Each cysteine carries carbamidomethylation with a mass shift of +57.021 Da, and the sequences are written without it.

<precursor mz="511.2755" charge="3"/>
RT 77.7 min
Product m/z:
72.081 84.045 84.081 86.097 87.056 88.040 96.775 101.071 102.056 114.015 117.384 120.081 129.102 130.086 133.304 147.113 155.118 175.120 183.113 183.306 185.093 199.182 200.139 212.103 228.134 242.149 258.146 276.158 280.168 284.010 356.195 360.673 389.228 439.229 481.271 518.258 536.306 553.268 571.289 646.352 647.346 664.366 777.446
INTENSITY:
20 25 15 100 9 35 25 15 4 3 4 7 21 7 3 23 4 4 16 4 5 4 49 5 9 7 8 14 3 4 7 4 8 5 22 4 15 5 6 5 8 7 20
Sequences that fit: {"NLQTNPSIQFLEK": "99%"}
Formula: C68H110N18O22
Precursor mass error: +0.3 ppm
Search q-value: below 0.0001
Source protein: HTH-type transcriptional regulator SinR (sinR, P06533)
Position in protein: 37-49
Taxon: Bacillus subtilis
Precursor neutral mass: 1530.805 Da
Peaks accounted for:
| m/z | ion |
|---|---|
| 86.097 | Imm-L/I |
| 200.139 | a2 |
| 84.045 | Imm-E-H2O |
| 147.113 | y1 |
| 481.271 | y8++ |
| 129.102 | y1-H2O |
| 777.446 | y6 |
| 536.306 | y4 |
| 101.071 | Imm-Q |
| 84.081 | Imm-K-NH3 |
| 276.158 | y2 |
| 228.134 | b2 |
| 87.056 | a1 |
| 258.146 | y2-H2O |
| 647.346 | y5-NH3 |
| 389.228 | y6++ |
| 242.149 | LQ internal |
| 356.195 | b3 |
| 664.366 | y5 |
| 130.086 | y1-NH3 |
| 120.081 | Imm-F |
| 571.289 | b5 |
| 185.093 | PS internal |
| 553.268 | b5-H2O |
| 212.103 | NP internal |
| 646.352 | y5-H2O |
| 439.229 | b4-H2O |
| 518.258 | QFLE internal |
| 102.056 | Imm-E |

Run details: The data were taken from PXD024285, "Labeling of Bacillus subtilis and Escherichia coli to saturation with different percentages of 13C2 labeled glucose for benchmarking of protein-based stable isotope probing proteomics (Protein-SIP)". The study covers Escherichia coli and Bacillus subtilis subsp. subtilis 6051-HGW. Recorded for this sample: strain: ATCC 6051; material: cells; medium: Bacillus minimal medium with glucose; treatment: glucose-2-13C labeling; dose: 0% 13C2 glucose (natural abundance). Protease: trypsin. Run on Q Exactive Plus, fragmented with HCD.